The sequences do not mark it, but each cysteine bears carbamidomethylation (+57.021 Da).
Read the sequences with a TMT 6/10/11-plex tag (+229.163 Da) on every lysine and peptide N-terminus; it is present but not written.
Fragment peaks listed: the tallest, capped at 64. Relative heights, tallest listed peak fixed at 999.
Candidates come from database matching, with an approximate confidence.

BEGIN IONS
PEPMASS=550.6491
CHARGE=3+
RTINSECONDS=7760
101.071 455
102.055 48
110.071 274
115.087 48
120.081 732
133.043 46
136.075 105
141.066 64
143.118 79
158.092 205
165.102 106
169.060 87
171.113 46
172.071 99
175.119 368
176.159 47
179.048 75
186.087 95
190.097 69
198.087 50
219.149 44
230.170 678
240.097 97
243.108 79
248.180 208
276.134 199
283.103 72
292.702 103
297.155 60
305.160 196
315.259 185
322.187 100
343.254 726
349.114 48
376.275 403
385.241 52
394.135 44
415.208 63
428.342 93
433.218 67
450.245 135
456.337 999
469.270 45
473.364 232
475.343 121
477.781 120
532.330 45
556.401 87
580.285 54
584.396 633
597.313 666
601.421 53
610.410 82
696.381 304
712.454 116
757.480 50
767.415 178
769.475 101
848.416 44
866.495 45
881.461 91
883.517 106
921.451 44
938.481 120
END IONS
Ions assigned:
* 175.119 = y1 +R
* 322.187 = y2 +F
* 450.245 = y3 +Q
* 597.313 = y4 +F
* 696.381 = y5 +V
* 767.415 = y6 +A
* 881.461 = y7 +N
* 938.481 = y8 +G
* 343.254 = b1 +L
* 456.337 = b2 +L
* 584.396 = b3 +Q
* 712.454 = b4 +Q
* 769.475 = b5 +G
* 883.517 = b6 +N
* 158.092 = y1-NH3
* 305.160 = y2-NH3
* 433.218 = y3-NH3
* 580.285 = y4-NH3
* 921.451 = y8-NH3
* 866.495 = b6-NH3
* 315.259 = a1
* 428.342 = a2
* 556.401 = a3
* 143.118 = internal AV-CO
* 171.113 = internal AV
* 172.071 = internal GN
* 186.087 = internal QG
* 243.108 = internal GNA
* 276.134 = internal FQ
* 101.071 = immonium Q
* 120.081 = immonium F
* 230.170 = cleaved tag
Proposed sequence: LLQQGNAVFQFR
Probability correct: 0.99
Modified residues: only the fixed ones; Formula: C73[13C]4H121N20[15N]O19; Precursor mass error: +0.2 ppm; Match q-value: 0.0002; From protein: Dolichol kinase (Dolk, Q8R2Y3); Location: 61-72; Organism: Mus musculus; Stretches of unproven order: none

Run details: The specimen is from Mus musculus. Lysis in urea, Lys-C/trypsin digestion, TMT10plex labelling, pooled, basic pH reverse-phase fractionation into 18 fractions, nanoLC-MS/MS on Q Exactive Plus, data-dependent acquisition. Conditions of this sample: material: primary lung fibroblasts; tmt channels: control, hypoosmotic, hyperosmotic, low temperature, high temperature (duplicates) mixed in one run. Cleaved with trypsin. Ions fragmented via HCD.